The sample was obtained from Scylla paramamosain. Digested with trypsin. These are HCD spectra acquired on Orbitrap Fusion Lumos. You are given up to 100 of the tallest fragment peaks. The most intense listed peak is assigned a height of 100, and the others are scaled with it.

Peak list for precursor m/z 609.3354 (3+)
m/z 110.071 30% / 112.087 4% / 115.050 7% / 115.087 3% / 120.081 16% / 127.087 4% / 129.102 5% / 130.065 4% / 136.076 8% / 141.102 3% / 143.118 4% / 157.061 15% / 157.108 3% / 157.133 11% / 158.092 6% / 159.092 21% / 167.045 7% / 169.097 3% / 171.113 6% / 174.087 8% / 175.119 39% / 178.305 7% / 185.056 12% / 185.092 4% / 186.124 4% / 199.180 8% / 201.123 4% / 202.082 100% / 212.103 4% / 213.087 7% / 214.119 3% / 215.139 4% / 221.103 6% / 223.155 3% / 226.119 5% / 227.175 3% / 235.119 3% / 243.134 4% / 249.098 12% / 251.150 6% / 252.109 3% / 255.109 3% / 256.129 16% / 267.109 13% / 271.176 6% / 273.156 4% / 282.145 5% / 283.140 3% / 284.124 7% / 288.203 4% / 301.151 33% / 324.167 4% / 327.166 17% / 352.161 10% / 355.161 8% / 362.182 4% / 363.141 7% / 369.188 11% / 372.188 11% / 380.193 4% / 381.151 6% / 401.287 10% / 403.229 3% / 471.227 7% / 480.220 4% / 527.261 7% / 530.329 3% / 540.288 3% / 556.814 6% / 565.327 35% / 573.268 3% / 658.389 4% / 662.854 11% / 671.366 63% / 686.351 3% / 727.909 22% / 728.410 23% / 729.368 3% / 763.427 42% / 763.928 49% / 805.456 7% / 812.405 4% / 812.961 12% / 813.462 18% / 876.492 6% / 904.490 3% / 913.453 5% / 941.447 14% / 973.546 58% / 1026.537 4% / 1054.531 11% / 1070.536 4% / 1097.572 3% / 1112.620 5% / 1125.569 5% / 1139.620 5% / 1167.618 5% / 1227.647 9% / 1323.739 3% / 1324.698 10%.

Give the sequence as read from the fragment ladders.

Precursor record: m/z 609.3354 | charge 3+ | neutral mass 1824.984 Da.

The y ladder begins at 19.018 (water plus a proton) and is read from the C-terminus:
y1 175.119: +156.101 = R
y2 288.203: +113.084 = L/I
y3 401.287: +113.084 = L/I
y4 530.329: +129.042 = E
y5 658.389: +128.060 = Q
y6 805.456: +147.067 = F
y7 876.492: +71.036 = A
y8 973.546: +97.054 = P
Interval from the last y ion to the full peptide (MH+): 852.45 = residues left unassigned

Here is the b series, read from the N-terminus and starting from a proton (1.007):
b2 202.082: +201.075 = tentatively N + S, order unknown
b3 301.151: +99.069 = V
b4 372.188: +71.037 = A

From b 372.188, y 973.546 and the neutral mass: 481.26 = residues left unassigned

What the steps support is [gap 201.075]VA[gap 481.26]PAFQELLR; they leave the rest open. Each L may be isoleucine.

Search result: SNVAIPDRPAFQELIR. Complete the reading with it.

SN weighs 201.075, for the gap of 201.075.
IPDR weighs 481.265, for the gap of 481.26.
Calculated mass 1824.985 Da; observed 1824.984 Da.

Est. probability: 0.99
Identified fragments:
R-NH3 immonium	112.087
F immonium	120.081
internal PA-CO	141.102
internal VA-CO	143.118
y1-H2O+	157.108
y1-NH3+	158.092
internal PA	169.097
internal VA	171.113
a2+	174.087
y1+	175.119
b2-NH3+	185.056
internal PD-CO	185.092
internal NV-CO	186.124
internal LI-CO	199.180
b2+	202.082
internal PD	213.087
internal NV	214.119
internal EL-CO	215.139
internal LI	227.175
internal EL	243.134
y2-NH3+	271.176
a3+	273.156
b3-H2O+	283.140
b3-NH3+	284.124
y2+	288.203
b3+	301.151
b4-NH3+	355.161
internal PDR	369.188
b4+	372.188
y3+	401.287
y6++	403.229
y4+	530.329
y9-NH3++	556.814
y9++	565.327
internal PAFQE	573.268
y5+	658.389
y11-NH3++	662.854
y11++	671.366
internal PAFQEL	686.351
y12++	727.909
y12++ isotope	728.410
y13++	763.427
y13++ isotope	763.928
y6+	805.456
y14++	812.961
y14++ isotope	813.462
y7+	876.492
y8+	973.546
y9-NH3+	1112.620
y10-NH3+	1227.647
y11-NH3+	1324.698